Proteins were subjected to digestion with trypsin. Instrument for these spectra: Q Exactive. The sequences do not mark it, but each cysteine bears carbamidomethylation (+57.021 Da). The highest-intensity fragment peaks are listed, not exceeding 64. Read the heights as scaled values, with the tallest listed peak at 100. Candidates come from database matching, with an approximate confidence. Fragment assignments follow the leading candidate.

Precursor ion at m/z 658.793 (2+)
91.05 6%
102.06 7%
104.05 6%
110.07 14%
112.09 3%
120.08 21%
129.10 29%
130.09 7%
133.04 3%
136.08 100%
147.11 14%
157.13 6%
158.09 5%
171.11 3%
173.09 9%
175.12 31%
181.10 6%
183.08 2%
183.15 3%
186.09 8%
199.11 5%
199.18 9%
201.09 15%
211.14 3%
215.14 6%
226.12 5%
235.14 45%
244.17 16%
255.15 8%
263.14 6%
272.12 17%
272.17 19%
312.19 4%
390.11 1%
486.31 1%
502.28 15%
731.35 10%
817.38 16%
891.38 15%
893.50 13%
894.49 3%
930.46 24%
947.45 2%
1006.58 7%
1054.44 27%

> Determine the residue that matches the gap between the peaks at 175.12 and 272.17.
A residue mass of 97.05, that of proline (P), matches the observed gap of 97.05.

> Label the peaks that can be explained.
{"175.12": "y1 +R", "272.17": "y2 +P", "502.28": "y4 +MV", "731.35": "y6 +ND", "891.38": "y7 +C", "1054.44": "y8 +Y", "263.14": "b2 +YV", "158.09": "y1-NH3", "255.15": "y2-NH3", "235.14": "a2", "390.11": "CND internal", "104.05": "imm. M", "112.09": "imm. R-NH3", "133.04": "imm. C(cam)", "136.08": "imm. Y"}

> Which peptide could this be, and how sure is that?
YVYCNDMVPR (0.99)

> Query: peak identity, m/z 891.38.
The peak at m/z 891.38 comes from y7, that is, the last 7 residues (CNDMVPR), charge 1+.